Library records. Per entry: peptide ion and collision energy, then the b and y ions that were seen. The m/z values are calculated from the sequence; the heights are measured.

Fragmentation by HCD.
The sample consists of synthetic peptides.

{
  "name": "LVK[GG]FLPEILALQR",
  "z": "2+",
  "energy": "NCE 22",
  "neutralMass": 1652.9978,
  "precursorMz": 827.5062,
  "mass": [213.160, 303.178, 416.262, 455.298, 487.299, 600.383, 602.366, 713.467, 715.450, 721.430, 770.964, 939.562, 941.545, 1052.646, 1054.630, 1167.714, 1199.715, 1238.751, 1351.835, 1479.893],
  "height": [2, 3, 5, 31, 7, 7, 20, 3, 69, 74, 9, 100, 3, 34, 3, 6, 45, 5, 3, 3],
  "assignment": ["b2", "y2", "y3", "b3", "y4", "y5", "b4", "y6", "b5", "y11++", "y12++", "y8", "b7", "y9", "b8", "b9", "y10", "b10", "b11", "b12"]
}

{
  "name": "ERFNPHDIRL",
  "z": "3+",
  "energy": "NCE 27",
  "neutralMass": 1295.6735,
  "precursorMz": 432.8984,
  "mass": [132.102, 274.135, 286.151, 288.203, 322.661, 327.190, 375.716, 391.191, 401.287, 448.704, 505.246, 506.272, 516.314, 547.262, 644.315, 653.373, 750.426],
  "height": [5, 4, 5, 15, 1, 15, 35, 8, 57, 27, 2, 4, 79, 100, 11, 27, 6],
  "assignment": ["y1", "b4++", "b2", "y2", "b5++", "y5++", "y6++", "b6++", "y3", "b7++", "b8++", "y8++", "y4", "b4", "b5", "y5", "y6"]
}

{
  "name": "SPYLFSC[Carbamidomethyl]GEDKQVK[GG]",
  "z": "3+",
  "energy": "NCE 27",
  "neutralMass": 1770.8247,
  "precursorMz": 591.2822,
  "mass": [185.092, 261.156, 348.155, 360.224, 430.727, 461.239, 539.253, 582.769, 608.308, 616.378, 656.304, 695.340, 706.811, 712.846, 731.405, 756.345, 794.377, 842.904, 860.447, 912.392, 917.469, 1041.435, 1077.499, 1156.462, 1164.531, 1284.557, 1311.600, 1412.615],
  "height": [46, 100, 61, 20, 5, 42, 16, 38, 24, 7, 50, 13, 21, 36, 26, 15, 29, 4, 19, 5, 29, 7, 8, 5, 20, 9, 9, 4],
  "assignment": ["b2", "y1", "b3", "y2", "y6++", "b4", "y8++", "y9++", "b5", "y4", "y10++", "b6", "b12++", "y11++", "y5", "b13++", "y12++", "y13++", "y6", "b8", "y7", "b9", "y8", "b10", "y9", "b11", "y10", "b12"]
}

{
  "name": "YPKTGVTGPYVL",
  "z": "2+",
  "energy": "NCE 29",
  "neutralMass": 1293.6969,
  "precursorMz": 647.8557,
  "mass": [132.102, 231.170, 261.123, 389.218, 402.716, 451.243, 490.266, 491.286, 517.798, 532.774, 547.287, 548.308, 566.324, 582.308, 646.356, 649.356, 747.404, 804.425, 901.478, 906.493, 1034.588, 1064.541, 1131.641, 1163.609],
  "height": [10, 40, 16, 15, 10, 41, 8, 7, 2, 58, 3, 4, 16, 24, 23, 5, 20, 44, 13, 3, 7, 100, 4, 13],
  "assignment": ["y1", "y2", "b2", "b3", "b8++", "b9++", "b4", "y4", "y10++", "b10++", "b5", "y5", "y11++", "b11++", "b6", "y6", "b7", "b8", "b9", "y9", "y10", "b10", "y11", "b11"]
}

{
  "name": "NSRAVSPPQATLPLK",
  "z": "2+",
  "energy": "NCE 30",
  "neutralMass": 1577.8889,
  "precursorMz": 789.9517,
  "mass": [147.113, 357.250, 469.246, 470.334, 504.765, 528.289, 555.289, 615.321, 937.485, 964.583, 1008.522, 1051.615, 1109.570, 1222.654, 1432.791],
  "height": [17, 100, 9, 13, 17, 13, 17, 26, 9, 13, 9, 4, 17, 78, 4],
  "assignment": ["y1", "y3", "b9++", "y4", "b10++", "b5", "b11++", "b6", "b9", "y9", "b10", "y10", "b11", "b12", "b14"]
}